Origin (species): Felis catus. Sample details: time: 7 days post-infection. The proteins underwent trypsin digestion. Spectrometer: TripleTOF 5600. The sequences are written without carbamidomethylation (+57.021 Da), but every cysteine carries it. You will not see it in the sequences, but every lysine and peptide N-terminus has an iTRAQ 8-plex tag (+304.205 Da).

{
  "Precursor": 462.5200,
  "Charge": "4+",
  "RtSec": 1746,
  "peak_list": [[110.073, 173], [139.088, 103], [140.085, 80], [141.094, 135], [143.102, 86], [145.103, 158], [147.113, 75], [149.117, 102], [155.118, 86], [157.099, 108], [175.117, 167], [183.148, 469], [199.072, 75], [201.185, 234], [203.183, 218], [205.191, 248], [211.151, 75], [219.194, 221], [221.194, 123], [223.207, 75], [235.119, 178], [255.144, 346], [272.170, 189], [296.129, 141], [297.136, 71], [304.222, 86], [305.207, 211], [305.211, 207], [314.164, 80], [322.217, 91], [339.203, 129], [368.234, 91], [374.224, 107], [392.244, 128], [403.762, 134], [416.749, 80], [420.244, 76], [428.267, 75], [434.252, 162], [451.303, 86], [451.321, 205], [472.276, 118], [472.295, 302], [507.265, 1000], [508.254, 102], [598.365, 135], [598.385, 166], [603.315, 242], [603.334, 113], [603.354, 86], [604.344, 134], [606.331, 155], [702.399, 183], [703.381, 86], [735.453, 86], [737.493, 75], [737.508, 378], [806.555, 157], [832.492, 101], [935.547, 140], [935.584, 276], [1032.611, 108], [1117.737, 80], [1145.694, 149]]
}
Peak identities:
y1: 451.321
y2: 598.385
y3: 735.453
y4: 832.492
y4^2: 416.749
b1: 392.244
b2: 507.265
b3: 606.331
b4: 703.381
H immonium: 110.073
whole tag: 305.211
Best candidate: SDVPIQAPHFK (very strong)
PTMs: only the fixed ones
Monoisotopic mass: 1846.0562 Da
Precursor mass error: -2.9 ppm
Source protein: Titin (TTN, A0ABI8A553)
Organism: Felis catus
Measured neutral mass: 1846.051 Da